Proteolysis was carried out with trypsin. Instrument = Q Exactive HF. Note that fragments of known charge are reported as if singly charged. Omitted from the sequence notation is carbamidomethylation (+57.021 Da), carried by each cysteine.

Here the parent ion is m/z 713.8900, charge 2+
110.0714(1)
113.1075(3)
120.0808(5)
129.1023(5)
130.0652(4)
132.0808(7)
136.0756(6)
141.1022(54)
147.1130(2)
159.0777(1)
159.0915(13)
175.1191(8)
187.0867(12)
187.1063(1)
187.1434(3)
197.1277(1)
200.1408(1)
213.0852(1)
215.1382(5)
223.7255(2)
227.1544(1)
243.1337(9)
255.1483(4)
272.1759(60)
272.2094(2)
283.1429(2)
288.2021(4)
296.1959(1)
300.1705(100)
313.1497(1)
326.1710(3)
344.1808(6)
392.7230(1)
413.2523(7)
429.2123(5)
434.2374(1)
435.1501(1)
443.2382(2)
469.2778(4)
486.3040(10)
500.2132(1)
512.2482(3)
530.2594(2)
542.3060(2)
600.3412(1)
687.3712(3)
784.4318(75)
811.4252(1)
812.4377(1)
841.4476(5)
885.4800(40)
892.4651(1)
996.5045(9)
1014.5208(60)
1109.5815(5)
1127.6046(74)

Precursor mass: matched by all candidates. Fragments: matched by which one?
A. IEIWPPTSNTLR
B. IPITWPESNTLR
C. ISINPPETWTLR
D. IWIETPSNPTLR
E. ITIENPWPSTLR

Best fit: D

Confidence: high, 99%
Peak labels:
159.0915 W immonium
175.1191 y(1)
187.1434 internal TL-CO
197.1277 internal TL-H2O
215.1382 internal TL
243.1337 internal IE
272.1759 a(2)
288.2021 y(2)
300.1705 b(2)
313.1497 internal NPT
326.1710 internal IET-H2O
344.1808 internal IET
392.7230 y(7)++
413.2523 b(3)
429.2123 internal WIE
434.2374 y(8)-H2O++
443.2382 y(8)++
469.2778 y(4)-NH3
486.3040 y(4)
530.2594 internal WIET
600.3412 y(5)
687.3712 y(6)
784.4318 y(7)
885.4800 y(8)
996.5045 y(9)-H2O
1014.5208 y(9)
1109.5815 y(10)-H2O
1127.6046 y(10)